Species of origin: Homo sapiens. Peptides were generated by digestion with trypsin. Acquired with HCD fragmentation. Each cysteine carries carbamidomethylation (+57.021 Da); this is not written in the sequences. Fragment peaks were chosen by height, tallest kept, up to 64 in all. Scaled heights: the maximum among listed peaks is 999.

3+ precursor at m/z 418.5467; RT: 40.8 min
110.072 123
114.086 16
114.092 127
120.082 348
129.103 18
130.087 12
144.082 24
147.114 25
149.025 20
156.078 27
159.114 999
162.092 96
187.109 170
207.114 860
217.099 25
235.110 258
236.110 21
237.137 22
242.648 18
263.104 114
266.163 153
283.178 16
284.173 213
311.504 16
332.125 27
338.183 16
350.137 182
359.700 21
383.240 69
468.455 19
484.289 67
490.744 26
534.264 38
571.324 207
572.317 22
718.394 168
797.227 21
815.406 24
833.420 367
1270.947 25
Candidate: SVSFN(+0.98)FSTVHK
Posterior probability: 99%
Chemical formula: C57H84N14O18
Theoretical neutral mass: 1252.6088 Da
Matched intensity: 91%
Cleavages seen: 9 of 10
From protein: Putative C-type lectin-like domain family 1 (CLECL1P, Q8IZS7)
Organism: Homo sapiens
Neutral mass: 1252.618 Da
Order not shown by the fragments: S1-V2
What each peak is: 110.072 is imm. H, 120.082 is imm. F, 129.103 is y1-18, 130.087 is y1-17, 147.114 is y1, 159.114 is a2, 187.109 is b2, 207.114 is internal-SF-28, 217.099 is internal-SF-18, 235.110 is internal-SF, 237.137 is internal-VH, 242.648 is y4(2+), 263.104 is internal-FN(+0.98), 266.163 is y2-18, 284.173 is y2, 332.125 is internal-SFN(+0.98)-18, 338.183 is internal-TVH, 350.137 is internal-SFN(+0.98), 359.700 is y6(2+), 383.240 is y3, 484.289 is y4, 490.744 is y8(2+), 534.264 is y9(2+), 571.324 is y5, 718.394 is y6, 815.406 is y7-18, 833.420 is y7